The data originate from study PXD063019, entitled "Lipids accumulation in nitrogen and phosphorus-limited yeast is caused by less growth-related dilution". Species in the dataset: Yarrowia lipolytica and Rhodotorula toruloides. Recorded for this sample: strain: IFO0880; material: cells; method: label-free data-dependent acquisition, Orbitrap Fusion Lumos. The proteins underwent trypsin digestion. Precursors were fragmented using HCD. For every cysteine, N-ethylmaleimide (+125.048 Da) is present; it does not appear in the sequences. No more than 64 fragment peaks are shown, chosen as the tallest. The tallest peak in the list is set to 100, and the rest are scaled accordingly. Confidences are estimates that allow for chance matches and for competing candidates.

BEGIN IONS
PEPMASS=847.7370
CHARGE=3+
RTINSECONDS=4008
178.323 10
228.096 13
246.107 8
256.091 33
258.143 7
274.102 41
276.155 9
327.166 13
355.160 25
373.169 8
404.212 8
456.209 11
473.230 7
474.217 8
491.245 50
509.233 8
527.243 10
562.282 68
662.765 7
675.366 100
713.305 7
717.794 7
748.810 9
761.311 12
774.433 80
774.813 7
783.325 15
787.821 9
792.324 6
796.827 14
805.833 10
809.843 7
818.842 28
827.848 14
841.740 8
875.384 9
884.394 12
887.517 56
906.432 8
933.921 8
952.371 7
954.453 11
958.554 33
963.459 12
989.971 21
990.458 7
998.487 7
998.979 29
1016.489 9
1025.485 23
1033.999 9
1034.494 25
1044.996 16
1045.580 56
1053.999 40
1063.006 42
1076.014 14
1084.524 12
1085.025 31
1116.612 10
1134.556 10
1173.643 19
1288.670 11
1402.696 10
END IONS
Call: unassigned
Observed mass: 2540.189 Da